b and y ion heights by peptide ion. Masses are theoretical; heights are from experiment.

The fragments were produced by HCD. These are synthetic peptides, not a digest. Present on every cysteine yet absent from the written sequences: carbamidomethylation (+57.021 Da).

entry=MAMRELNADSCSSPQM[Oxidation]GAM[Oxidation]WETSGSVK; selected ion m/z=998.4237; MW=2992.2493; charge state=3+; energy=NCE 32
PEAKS
147.113=1912 "y1"; 203.085=569 "b2"; 246.181=1119 "y2"; 333.213=1212 "y3"; 390.235=2776 "y4"; 459.220=879 "b8(2+)"; 477.267=3328 "y5"; 490.226=1066 "b4"; 516.734=1477 "b9(2+)"; 560.250=1595 "b10(2+)";
578.314=4980 "y6"; 619.269=1244 "b5"; 658.286=938 "y12(2+)"; 707.357=3884 "y7"; 732.353=2386 "b6"; 770.842=10000 "y14(2+)"; 814.358=1232 "y15(2+)"; 846.396=3169 "b7"; 893.436=4934 "y8"; 917.433=2408 "b8";
1032.460=6250 "b9"; 1040.472=2451 "y9"; 1119.492=2942 "b10"; 1168.530=4387 "y11"; 1279.523=2192 "b11"; 1315.566=1708 "y12"; 1366.555=2157 "b12"; 1453.587=7031 "b13"; 1540.677=2122 "y14"
//

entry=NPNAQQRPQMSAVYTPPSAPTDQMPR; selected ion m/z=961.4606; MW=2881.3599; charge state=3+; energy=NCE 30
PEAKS
175.119=91 "y1"; 212.103=630 "b2"; 272.172=100 "y2"; 326.146=122 "b3"; 397.183=355 "b4"; 422.703=403 "y7(2+)"; 517.760=155 "b9(2+)"; 525.242=151 "b5"; 531.271=1726 "y4"; 550.264=1164 "y10(2+)";
598.790=10000 "y11(2+)"; 626.796=812 "b11(2+)"; 649.314=452 "y12(2+)"; 653.300=1729 "b6"; 662.315=2491 "b12(2+)"; 711.849=2120 "b13(2+)"; 747.345=132 "y6"; 793.381=840 "b14(2+)"; 809.401=530 "b7"; 843.904=708 "b15(2+)";
844.398=2627 "y7"; 915.435=432 "y8"; 1002.467=1125 "y9"; 1034.513=203 "b9"; 1099.520=3169 "y10"; 1115.541=158 "y20(2+)"; 1165.553=200 "b10"; 1179.570=456 "y21(2+)"; 1196.573=8511 "y11"; 1279.118=195 "y23(2+)";
1297.620=1294 "y12"; 1323.622=528 "b12"; 1422.691=830 "b13"; 1460.684=794 "y13"; 1585.754=534 "b14"; 1686.802=1048 "b15"
//

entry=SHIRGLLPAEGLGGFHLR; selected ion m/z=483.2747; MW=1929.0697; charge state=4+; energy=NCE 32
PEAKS
175.119=1619 "y1"; 213.135=1278 "y3(2+)"; 225.098=2472 "b2"; 247.645=176 "b4(2+)"; 276.156=500 "b5(2+)"; 286.669=716 "y4(2+)"; 288.203=1635 "y2"; 292.180=117 "b8(3+)"; 315.180=1272 "y5(2+)"; 332.698=4934 "b6(2+)";
338.182=418 "b3"; 343.690=3311 "y6(2+)"; 358.873=153 "b10(3+)"; 385.209=7568 "y11(3+)"; 389.240=5913 "b7(2+)"; 400.232=1030 "y7(2+)"; 422.903=142 "y12(3+)"; 425.262=2712 "y3"; 428.743=2157 "y8(2+)"; 437.767=2233 "b8(2+)";
473.285=2520 "b9(2+)"; 493.264=1357 "y9(2+)"; 494.283=607 "b4"; 528.783=2133 "y10(2+)"; 537.806=1183 "b10(2+)"; 551.305=667 "b5"; 566.317=2245 "b11(2+)"; 569.334=587 "y16(3+)"; 572.330=1256 "y4"; 577.309=5254 "y11(2+)";
629.352=2479 "y5"; 633.851=188 "y12(2+)"; 651.370=339 "b13(2+)"; 664.389=5557 "b6"; 679.881=184 "b14(2+)"; 686.373=10000 "y6"; 777.473=8301 "b7"; 799.457=925 "y7"; 856.479=3052 "y8"; 945.563=350 "b9";
985.521=1949 "y9"; 1056.558=1137 "y10"; 1131.627=372 "b11"
//

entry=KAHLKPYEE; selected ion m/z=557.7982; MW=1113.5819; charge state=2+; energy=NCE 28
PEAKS
148.060=1703 "y1"; 200.139=1976 "b2"; 277.103=1087 "y2"; 337.198=2661 "b3"; 450.282=4187 "b4"; 458.232=10000 "y7(2+)"; 484.272=7651 "b8(2+)"; 493.751=3594 "y8(2+)"; 537.219=4622 "y4"; 578.377=4133 "b5";
665.314=3948 "y5"; 778.398=2421 "y6"; 838.493=1451 "b7"; 915.457=2993 "y7"; 986.494=2551 "y8"
//

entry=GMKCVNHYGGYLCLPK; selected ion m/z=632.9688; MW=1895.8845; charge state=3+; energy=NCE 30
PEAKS
147.113=1752 "y1"; 189.069=569 "b2"; 244.166=9106 "y2"; 357.250=374 "y3"; 414.186=5347 "b7(2+)"; 495.718=2263 "b8(2+)"; 517.280=1622 "y4"; 535.771=483 "y9(2+)"; 604.300=2693 "y10(2+)"; 630.364=1326 "y5";
634.271=604 "b11(2+)"; 661.322=1195 "y11(2+)"; 690.306=1383 "b6"; 690.813=2976 "b12(2+)"; 710.856=1526 "y12(2+)"; 770.828=2133 "b13(2+)"; 790.871=6924 "y13(2+)"; 827.365=3289 "b7"; 827.370=3289 "b14(2+)"; 850.449=2002 "y7";
854.919=5420 "y14(2+)"; 907.471=10000 "y8"; 1070.534=4976 "y9"
//

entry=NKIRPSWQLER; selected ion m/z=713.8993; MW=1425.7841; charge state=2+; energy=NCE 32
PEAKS
175.119=10000 "y1"; 243.145=2432 "b2"; 356.229=1241 "b3"; 417.246=813 "y3"; 505.780=870 "b8(2+)"; 512.330=4080 "b4"; 882.494=1355 "b7"; 915.468=9194 "y7"; 1010.553=1043 "b8"; 1252.680=5132 "b10"
//

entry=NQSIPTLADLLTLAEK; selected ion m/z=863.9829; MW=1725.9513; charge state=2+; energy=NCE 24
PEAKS
147.113=322 "y1"; 243.109=1290 "b2"; 276.155=65 "y2"; 330.141=872 "b3"; 443.225=290 "b4"; 460.277=116 "y4"; 561.324=159 "y5"; 642.874=818 "y12(2+)"; 674.408=72 "y6"; 699.416=205 "y13(2+)";
787.492=94 "y7"; 902.519=240 "y8"; 940.473=81 "b9"; 973.556=586 "y9"; 1086.641=116 "y10"; 1187.688=114 "y11"; 1284.741=10000 "y12"; 1397.825=357 "y13"; 1484.857=730 "y14"
//

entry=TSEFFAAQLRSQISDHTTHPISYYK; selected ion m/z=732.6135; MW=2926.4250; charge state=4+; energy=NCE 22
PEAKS
147.113=435 "y1"; 189.087=1965 "b2"; 318.130=1597 "b3"; 465.198=963 "b4"; 576.296=309 "b10(2+)"; 612.266=354 "b5"; 623.814=532 "y10(2+)"; 644.990=665 "y16(3+)"; 681.328=2012 "y11(2+)"; 682.685=877 "y17(3+)";
683.304=444 "b6"; 724.844=685 "y12(2+)"; 725.371=1733 "y18(3+)"; 749.050=2893 "y19(3+)"; 770.408=421 "y6"; 772.729=6367 "y20(3+)"; 781.386=284 "y13(2+)"; 821.752=8271 "y21(3+)"; 870.775=10000 "y22(3+)"; 888.931=463 "y15(2+)";
913.789=9385 "y23(3+)"; 942.800=1770 "y24(3+)"
//